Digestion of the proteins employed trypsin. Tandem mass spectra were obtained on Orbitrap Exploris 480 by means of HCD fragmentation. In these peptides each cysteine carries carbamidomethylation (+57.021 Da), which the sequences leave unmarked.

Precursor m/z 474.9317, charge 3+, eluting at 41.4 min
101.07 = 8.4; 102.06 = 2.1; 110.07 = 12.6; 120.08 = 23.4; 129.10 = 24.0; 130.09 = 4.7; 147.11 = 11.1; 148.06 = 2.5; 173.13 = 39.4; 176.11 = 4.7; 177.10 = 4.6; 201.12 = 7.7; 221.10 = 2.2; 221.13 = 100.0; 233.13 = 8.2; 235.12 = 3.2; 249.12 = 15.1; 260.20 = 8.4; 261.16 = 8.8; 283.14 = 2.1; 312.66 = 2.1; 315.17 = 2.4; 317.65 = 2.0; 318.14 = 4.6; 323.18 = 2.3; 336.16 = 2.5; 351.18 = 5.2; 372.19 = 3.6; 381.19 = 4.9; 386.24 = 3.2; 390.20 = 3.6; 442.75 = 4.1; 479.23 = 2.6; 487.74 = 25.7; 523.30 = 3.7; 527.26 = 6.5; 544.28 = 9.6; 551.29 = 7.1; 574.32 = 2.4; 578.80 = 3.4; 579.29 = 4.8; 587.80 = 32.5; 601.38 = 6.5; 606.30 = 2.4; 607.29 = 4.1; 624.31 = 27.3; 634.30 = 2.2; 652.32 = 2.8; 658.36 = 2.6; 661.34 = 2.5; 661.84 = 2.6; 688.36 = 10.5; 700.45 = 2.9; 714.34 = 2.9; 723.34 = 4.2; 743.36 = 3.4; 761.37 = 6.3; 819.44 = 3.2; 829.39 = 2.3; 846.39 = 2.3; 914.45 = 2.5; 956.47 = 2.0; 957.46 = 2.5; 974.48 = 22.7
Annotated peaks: 147.11 y1, 601.38 y5, 700.45 y6, 386.24 y7++, 283.14 b5++, 723.34 b7, 129.10 y1-H2O, 130.09 y1-NH3, 634.30 b6-H2O, 317.65 b6-H2O++, 318.14 b6-NH3++, 101.07 imm. Q, 102.06 imm. E, 110.07 imm. H
Leading candidate: HEIGQSAVNALRK
Chance of being right: 90%
Modified residues: none | Theoretical neutral mass: 1421.7739 Da | Neutral mass: 1421.773 Da
Probably mixed in: TFSIGGVHPHENK (3+), giving 249.12 b2, 261.16 y2, 336.16 b3, 390.20 y3, 527.26 y4, 624.31 y5, 761.37 y6, 974.48 y9